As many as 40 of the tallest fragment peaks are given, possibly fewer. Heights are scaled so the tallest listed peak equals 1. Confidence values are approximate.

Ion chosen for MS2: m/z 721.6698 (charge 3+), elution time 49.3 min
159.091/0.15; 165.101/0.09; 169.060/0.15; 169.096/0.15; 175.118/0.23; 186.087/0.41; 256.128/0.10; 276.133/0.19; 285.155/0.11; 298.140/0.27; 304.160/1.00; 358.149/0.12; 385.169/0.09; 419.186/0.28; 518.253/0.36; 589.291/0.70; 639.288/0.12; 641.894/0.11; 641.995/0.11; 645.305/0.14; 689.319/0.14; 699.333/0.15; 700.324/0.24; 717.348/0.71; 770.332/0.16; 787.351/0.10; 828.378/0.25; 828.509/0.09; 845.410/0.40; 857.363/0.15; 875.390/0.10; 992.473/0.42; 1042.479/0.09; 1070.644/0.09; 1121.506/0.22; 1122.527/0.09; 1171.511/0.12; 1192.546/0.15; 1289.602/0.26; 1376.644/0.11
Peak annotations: y2 304.160 | y6 717.348 | y5 589.291 | y8 992.473 | b2 186.087 | y7 845.410 | y4 518.253 | y3 419.186 | PAE internal 298.140 | y11 1289.602 | y7-NH3 828.378 | y6-NH3 700.324 | y1 175.118 | y9 1121.506 | FQ internal 276.133 | b7-NH3 770.332 | y10 1192.546 | b8-NH3 857.363 | immonium W 159.091 | b2-NH3 169.060 | y6-H2O 699.333 | PA internal 169.096 | y11 2+ 645.305 | GNW internal 358.149 | b6-NH3 639.288 | b11 1171.511 | y12 1376.644 | LGN internal 285.155 | SPA internal 256.128 | b7 787.351 | b10 1042.479 | SPAE internal 385.169
Proposed peptide: GQLGNWMSPAEFQQAVDER
Confidence: 99%
Competing matches: none in contention
PTMs: none; Calculated monoisotopic mass: 2161.9851 Da; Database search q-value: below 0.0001; Order not shown by the fragments: G1-Q2, L3-M7

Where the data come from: Species: Canis lupus lupus. The sample: material: periodontal ligament stem cells. Enzyme used for proteolysis: trypsin. The experiment used Q Exactive as its mass spectrometer.